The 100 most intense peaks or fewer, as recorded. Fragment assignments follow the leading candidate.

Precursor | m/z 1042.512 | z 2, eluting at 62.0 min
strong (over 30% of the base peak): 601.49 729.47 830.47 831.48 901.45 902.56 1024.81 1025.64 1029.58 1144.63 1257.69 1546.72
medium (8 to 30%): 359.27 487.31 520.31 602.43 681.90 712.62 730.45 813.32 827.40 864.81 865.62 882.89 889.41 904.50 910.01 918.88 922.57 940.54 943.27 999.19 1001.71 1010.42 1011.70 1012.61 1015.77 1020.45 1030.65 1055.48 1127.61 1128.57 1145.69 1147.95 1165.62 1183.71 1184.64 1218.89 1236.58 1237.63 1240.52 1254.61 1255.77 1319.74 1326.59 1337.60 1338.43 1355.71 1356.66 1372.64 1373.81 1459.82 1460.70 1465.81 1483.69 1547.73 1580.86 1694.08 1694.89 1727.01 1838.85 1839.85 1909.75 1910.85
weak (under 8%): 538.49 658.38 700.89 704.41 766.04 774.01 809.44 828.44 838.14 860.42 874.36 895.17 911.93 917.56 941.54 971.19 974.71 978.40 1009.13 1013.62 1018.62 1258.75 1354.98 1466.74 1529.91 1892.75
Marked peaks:
- 359.27: y3 +LAR
- 487.31: y4 +Q
- 601.49: y5 +N
- 729.47: y6 +Q
- 830.47: y7 +T
- 901.45: y8 +A
- 1029.58: y9 +Q
- 1144.63: y10 +D
- 1257.69: y11 +L
- 1372.64: y12 +D
- 1459.82: y13 +S
- 1546.72: y14 +S
- 774.01: y14++
- 882.89: y16++ +AF
- 538.49: b5
- 827.40: b8 +SSD
- 940.54: b9 +L
- 1055.48: b10 +D
- 1254.61: b12 +QA
- 1483.69: b14 +TQ
- 1838.85: b17 +NQL
- 1127.61: y10-NH3
- 520.31: b5-H2O
- 809.44: b8-H2O
- 1165.62: b11-H2O
- 1236.58: b12-H2O
- 1337.60: b13-H2O
- 1355.71: b13 or y12-NH3
- 602.43: y5 iso1
- 730.45: y6 iso1
- 828.44: b8 iso1
- 831.48: y7 iso1
- 902.56: y8 iso1
- 941.54: b9 iso1
- 1030.65: y9 iso1
- 1128.57: y10-NH3 iso1
- 1145.69: y10 iso1
- 1237.63: b12-H2O iso1
- 1255.77: b12 iso1
- 1258.75: y11 iso1
- 1338.43: b13-H2O iso1
- 1373.81: y12 iso1
- 1460.70: y13 iso1
- 1547.73: y14 iso1
- 1839.85: b17 iso1
Best match: TFAAFSSDLDQATQNQLAR
Confidence in the match: 0.90
Next best: n/a
Mods: none
Intensity explained: 63%
Backbone bonds with an ion: 14 of 18
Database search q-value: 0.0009
Precursor neutral mass: 2083.009 Da

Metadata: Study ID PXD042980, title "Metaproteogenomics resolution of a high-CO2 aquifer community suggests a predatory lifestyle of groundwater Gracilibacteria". Experimental condition: organism: groundwater microbial community; material: filtered groundwater biomass; setting: high-CO2 cold-water geyser groundwater; extract: SDS protein extract, in-gel tryptic digest. Peptides were produced with trypsin as the protease. Acquired on LTQ Orbitrap Elite with CID. Fragments were measured at unit resolution, so match them within 0.5 m/z.